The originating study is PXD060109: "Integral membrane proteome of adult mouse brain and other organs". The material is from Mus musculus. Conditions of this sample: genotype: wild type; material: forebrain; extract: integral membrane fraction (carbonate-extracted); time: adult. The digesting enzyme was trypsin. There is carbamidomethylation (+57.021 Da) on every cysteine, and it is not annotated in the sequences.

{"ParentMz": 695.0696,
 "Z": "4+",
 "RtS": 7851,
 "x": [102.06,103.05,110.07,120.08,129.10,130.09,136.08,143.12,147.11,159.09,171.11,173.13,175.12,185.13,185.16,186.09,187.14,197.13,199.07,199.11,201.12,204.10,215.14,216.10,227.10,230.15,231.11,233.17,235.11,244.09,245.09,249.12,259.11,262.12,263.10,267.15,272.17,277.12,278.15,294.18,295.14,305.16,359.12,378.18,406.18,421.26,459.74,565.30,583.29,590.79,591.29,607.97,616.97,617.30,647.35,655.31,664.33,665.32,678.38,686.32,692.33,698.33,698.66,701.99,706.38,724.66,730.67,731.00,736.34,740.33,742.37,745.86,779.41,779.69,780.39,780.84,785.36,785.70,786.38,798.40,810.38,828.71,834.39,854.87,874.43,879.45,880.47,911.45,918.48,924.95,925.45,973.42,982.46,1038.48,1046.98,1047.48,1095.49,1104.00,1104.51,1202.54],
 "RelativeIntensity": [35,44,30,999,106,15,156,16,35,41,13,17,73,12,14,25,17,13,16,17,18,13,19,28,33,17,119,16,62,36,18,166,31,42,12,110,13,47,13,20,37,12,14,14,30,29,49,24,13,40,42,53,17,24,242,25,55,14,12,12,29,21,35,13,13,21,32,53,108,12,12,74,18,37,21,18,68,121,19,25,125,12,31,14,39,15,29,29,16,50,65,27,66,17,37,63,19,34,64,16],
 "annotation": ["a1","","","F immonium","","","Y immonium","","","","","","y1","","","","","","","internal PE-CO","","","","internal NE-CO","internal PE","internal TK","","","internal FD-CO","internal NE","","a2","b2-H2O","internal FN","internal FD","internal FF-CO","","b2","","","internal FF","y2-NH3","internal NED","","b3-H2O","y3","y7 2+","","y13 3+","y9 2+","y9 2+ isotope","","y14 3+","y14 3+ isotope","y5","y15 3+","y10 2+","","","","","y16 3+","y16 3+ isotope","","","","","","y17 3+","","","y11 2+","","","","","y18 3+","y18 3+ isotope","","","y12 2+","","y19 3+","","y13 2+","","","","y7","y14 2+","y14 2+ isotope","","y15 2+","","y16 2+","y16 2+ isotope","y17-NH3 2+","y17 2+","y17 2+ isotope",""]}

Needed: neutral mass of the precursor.
Subtract 1.00728 from the m/z and multiply the result by 4: 2776.249 Da.

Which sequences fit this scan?
EFFFNEDTKEYFFDRDPEVFR
P(correct): 99%
Alternatives: none

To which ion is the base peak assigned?
The ion F immonium gives the peak at m/z 120.08; it corresponds to the immonium ion of phenylalanine.

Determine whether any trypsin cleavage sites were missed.
The peptide has 2, after K9 and R15.

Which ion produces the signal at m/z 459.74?
The ion at m/z 459.74 is y7 2+, corresponding to the last 7 residues (RDPEVFR), charge 2+.